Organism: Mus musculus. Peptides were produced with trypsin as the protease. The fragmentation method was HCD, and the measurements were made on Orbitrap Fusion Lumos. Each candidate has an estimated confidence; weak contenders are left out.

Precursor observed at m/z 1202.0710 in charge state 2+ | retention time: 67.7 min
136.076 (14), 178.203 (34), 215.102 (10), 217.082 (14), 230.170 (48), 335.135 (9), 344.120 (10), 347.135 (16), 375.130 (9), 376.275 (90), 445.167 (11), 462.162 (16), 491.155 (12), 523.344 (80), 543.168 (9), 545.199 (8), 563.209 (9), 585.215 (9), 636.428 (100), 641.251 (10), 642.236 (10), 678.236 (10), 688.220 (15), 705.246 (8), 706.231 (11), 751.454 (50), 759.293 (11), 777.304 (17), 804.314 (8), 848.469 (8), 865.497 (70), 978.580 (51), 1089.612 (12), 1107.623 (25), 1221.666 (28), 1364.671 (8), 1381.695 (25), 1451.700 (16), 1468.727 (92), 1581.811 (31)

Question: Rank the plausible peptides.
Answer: VDTDGNGYISC[+57.0215]NELNDLFK[+229.1629] [firm]

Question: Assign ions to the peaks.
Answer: 376.275 (y1), 523.344 (y2), 636.428 (y3), 751.454 (y4), 865.497 (y5), 978.580 (y6), 1107.623 (y7), 1221.666 (y8), 1381.695 (y9), 1468.727 (y10), 1581.811 (y11), 215.102 (b2), 848.469 (y5-NH3), 1089.612 (y7-H2O), 1364.671 (y9-NH3), 1451.700 (y10-NH3), 585.215 (b6-NH3), 641.251 (b7-H2O), 642.236 (b7-NH3), 804.314 (b8-H2O), 217.082 (int(DT)), 335.135 (int(NGY)), 344.120 (int(DGNG)), 491.155 (int(SC[+57.0215]NE)), 136.076 (imm. Y), 230.170 (intact tag)

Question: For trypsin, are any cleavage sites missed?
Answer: No site was missed.

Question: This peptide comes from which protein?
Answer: Plastin-2 (Lcp1, Q61233), residues 21 to 39.

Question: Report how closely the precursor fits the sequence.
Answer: Error in ppm: +0.5 (calculated m/z 1202.0704).